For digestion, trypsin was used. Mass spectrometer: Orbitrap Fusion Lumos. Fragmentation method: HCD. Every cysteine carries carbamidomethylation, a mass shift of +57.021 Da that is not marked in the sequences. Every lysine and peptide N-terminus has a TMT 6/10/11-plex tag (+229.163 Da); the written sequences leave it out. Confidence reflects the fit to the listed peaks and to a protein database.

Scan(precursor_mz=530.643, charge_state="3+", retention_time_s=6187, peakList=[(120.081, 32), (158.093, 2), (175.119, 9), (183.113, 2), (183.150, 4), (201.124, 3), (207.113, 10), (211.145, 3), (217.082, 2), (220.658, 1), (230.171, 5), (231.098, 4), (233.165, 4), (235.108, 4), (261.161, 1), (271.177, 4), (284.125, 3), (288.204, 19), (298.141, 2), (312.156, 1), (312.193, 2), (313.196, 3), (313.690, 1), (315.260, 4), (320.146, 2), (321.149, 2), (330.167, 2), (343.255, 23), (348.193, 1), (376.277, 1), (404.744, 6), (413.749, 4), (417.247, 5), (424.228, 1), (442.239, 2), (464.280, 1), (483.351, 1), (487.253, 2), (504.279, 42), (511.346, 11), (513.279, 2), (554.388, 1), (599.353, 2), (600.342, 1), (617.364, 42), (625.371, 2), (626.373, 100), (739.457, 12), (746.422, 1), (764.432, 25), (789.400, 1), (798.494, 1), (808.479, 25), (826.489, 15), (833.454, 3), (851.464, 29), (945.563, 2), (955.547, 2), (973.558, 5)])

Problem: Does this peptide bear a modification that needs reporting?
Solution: Negative.

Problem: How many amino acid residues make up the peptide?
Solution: It contains 12 residues.

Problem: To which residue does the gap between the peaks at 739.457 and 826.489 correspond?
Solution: The observed gap, 87.032, agrees with the residue mass of serine (S), 87.032.

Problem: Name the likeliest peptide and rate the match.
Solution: LPADISFLSELR
Chance of being right: 99%

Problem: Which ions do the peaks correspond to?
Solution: 120.081 imm F | 158.093 y1-NH3 | 175.119 y1 | 183.113 int(IS-H2O) | 201.124 int(IS) | 207.113 int(SF-CO) | 217.082 int(SE) | 230.171 cleaved tag | 233.165 int(FL-CO) | 235.108 int(SF) | 261.161 int(FL) | 271.177 y2-NH3 | 284.125 int(PAD) | 288.204 y2 | 312.156 int(LSE-H2O) | 315.260 a1 | 330.167 int(LSE) | 343.255 b1 | 348.193 int(ISF) | 417.247 y3 | 483.351 a3 | 487.253 y4-NH3 | 504.279 y4 | 511.346 b3 | 599.353 y5-H2O | 600.342 y5-NH3 | 617.364 y5 | 626.373 b4 | 739.457 b5 | 746.422 y6-H2O | 764.432 y6 | 798.494 a6 | 808.479 b6-H2O | 826.489 b6 | 833.454 y7-H2O | 851.464 y7 | 945.563 a7 | 955.547 b7-H2O | 973.558 b7

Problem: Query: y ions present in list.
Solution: y1, y2, y3, y4, y5, y6 and y7.

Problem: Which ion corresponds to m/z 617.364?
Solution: Identity of m/z 617.364: y5 - the last 5 residues (LSELR), charge 1+.

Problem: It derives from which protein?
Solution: Leucine-rich repeat receptor protein kinase HPCA1 (HPCA1, Q8GZ99), residues 81 to 92 (shared; other genes: 2).